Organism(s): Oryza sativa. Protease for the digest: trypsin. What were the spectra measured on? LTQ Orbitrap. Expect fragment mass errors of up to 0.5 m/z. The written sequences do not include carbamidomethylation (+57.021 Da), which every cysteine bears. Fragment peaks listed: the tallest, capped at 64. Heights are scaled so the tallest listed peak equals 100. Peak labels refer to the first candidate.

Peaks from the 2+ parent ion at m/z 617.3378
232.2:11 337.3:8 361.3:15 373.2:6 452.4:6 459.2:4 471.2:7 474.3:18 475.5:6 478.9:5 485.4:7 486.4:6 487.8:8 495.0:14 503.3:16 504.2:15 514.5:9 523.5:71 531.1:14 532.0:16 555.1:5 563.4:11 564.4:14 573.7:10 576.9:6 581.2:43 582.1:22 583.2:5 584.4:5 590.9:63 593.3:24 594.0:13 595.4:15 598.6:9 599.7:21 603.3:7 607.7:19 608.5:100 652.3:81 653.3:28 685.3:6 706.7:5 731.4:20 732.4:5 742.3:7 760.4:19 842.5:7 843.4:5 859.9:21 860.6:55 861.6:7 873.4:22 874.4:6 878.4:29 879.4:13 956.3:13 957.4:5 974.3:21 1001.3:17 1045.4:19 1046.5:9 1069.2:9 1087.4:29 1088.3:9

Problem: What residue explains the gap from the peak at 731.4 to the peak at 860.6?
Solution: Observed 129.2, residue mass 129.0, matched to glutamate (E).

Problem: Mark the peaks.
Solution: y3 +TIK (361.3) | y4 +I (474.3) | y6 +QE (731.4) | y7 +E (860.6) | y8++ +K (495.0) | y9 +G (1045.4) | y9++ (523.5) | y10++ +T (573.7) | b5 (503.3) | b7 +QE (760.4) | b8 +I (873.4) | b10 +TI (1087.4) | y7-H2O (842.5) | b7-H2O (742.3) | parent-H2O++ (608.5) | y4 13C (475.5) | y7 13C (861.6) | b8 13C (874.4) | y9 13C (1046.5) | b10 13C (1088.3)

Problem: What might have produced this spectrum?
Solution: STGKEQEITIK
ID confidence: firm